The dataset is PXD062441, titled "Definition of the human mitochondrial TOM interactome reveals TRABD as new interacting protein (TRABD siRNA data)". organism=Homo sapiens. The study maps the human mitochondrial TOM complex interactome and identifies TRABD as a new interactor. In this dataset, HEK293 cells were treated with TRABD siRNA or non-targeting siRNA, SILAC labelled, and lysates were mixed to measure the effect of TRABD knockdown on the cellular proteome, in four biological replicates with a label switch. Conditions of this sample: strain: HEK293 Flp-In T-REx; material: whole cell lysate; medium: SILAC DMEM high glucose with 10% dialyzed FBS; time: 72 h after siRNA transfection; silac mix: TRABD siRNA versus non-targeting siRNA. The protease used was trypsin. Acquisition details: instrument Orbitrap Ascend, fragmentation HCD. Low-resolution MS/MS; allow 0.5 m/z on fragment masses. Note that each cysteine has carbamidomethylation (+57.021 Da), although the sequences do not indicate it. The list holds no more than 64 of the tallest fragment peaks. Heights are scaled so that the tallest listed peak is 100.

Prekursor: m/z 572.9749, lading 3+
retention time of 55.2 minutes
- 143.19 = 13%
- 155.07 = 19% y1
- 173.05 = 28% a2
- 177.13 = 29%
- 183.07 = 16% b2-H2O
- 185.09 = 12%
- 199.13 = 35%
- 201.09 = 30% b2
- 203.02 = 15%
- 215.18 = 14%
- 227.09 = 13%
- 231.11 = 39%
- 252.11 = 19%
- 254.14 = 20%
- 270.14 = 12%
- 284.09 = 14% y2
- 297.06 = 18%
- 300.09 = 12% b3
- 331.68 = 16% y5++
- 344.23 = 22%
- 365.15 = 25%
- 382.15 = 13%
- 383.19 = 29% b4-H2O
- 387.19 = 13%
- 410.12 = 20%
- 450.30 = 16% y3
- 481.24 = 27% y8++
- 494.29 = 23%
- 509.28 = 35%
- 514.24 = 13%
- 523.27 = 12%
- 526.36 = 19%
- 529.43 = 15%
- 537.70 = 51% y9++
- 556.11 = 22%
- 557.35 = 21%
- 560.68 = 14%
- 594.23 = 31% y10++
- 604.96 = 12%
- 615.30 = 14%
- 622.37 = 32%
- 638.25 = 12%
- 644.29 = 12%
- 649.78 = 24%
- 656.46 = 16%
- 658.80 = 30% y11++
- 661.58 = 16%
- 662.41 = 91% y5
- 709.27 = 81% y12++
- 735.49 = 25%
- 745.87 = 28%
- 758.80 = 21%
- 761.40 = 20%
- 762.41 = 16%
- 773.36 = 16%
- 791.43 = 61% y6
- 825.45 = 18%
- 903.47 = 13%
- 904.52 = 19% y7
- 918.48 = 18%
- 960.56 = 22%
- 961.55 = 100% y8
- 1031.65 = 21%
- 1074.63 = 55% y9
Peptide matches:
1) EAVTEILGIEPDR(+10.01)EK(+8.01), 99%
PTMs: a heavy SILAC label on R13 and a heavy SILAC label on K15; Calculated monoisotopic mass: 1715.9060 Da; Precursor mass error: -1.8 ppm; Explained intensity: 46%; Bond coverage: 12 of 14; From protein: Translin (TSN, Q15631); Order not shown by the fragments: E1-A2, P11-D12